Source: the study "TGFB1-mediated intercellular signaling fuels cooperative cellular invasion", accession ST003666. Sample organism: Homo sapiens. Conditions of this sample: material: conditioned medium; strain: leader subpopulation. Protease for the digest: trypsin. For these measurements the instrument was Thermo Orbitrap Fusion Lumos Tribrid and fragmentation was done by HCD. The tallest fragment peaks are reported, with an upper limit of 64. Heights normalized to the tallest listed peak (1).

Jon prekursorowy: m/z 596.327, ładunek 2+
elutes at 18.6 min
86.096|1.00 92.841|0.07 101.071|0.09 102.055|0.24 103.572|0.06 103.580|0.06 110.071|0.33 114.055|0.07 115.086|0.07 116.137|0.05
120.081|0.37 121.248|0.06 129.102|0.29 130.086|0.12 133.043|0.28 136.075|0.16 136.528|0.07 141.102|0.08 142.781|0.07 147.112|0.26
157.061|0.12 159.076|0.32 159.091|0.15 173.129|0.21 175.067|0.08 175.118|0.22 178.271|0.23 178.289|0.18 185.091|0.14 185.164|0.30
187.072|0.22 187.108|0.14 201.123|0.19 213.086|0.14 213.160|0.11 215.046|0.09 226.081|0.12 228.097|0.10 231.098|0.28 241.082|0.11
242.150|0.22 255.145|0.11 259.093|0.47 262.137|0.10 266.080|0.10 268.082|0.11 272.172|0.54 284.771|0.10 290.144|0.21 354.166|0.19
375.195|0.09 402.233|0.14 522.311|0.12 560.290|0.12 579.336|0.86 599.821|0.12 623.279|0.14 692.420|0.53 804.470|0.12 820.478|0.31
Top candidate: EEIQIGHIPR 99%
Elemental formula: C52H86N16O16; Explained intensity: 48%; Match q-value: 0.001; Protein: Fibronectin (FN1, P02751); Order not shown by the fragments: H7-I8
Peak assignments:
| m/z | ion |
|---|---|
| 86.096 | imm(L/I) |
| 101.071 | imm(Q) |
| 102.055 | a1 |
| 110.071 | imm(H) |
| 175.118 | y1 |
| 231.098 | a2 |
| 241.082 | b2-H2O |
| 242.150 | int(IQ) |
| 255.145 | y2-NH3 |
| 259.093 | b2 |
| 272.172 | y2 |
| 354.166 | b3-H2O |
| 402.233 | y7-NH3^2 |
| 522.311 | y4 |
| 579.336 | y5 |
| 692.420 | y6 |
| 820.478 | y7 |